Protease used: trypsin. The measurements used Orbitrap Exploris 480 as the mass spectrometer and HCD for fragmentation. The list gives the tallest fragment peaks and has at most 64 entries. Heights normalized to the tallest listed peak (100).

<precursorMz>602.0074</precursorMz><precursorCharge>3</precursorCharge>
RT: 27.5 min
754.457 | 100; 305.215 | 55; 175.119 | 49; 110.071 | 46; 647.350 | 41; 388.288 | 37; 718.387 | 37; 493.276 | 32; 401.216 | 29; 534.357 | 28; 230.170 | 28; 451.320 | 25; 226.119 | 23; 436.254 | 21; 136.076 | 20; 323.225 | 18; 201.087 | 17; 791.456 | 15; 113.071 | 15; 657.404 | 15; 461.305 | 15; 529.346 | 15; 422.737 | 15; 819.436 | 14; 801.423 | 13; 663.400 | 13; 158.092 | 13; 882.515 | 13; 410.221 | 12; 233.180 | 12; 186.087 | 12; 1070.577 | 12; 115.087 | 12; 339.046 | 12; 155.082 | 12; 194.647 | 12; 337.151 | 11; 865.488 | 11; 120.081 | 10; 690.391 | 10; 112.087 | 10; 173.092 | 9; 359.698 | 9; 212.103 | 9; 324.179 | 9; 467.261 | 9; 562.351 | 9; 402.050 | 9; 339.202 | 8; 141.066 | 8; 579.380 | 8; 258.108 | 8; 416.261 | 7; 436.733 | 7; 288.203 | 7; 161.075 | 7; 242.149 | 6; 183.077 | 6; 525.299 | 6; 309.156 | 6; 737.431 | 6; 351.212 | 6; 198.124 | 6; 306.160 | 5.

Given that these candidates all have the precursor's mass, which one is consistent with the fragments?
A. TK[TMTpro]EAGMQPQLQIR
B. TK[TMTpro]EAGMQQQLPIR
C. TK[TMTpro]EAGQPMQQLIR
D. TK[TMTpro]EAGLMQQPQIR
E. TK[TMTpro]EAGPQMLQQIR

Answer: A, TK[TMTpro]EAGMQPQLQIR. Matched fragment ions of the b and y series: 11 for A, 8 for B, 8 for C, 7 for D and 8 for E.

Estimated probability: 0.99
Assignments: y1+ (175.119), y2+ (288.203), y3+ (416.261), y4+ (529.346), y5+ (657.404), y6+ (754.457), y7+ (882.515), y9+ (1070.577), b2+ (534.357), b3+ (663.400), b5+ (791.456), y1-NH3+ (158.092), y6-NH3+ (737.431), y7-NH3+ (865.488), internal-EAG (258.108), internal-PQL (339.202), internal-QPQL (467.261), Imm-R-NH3 (112.087), whole tag (305.215)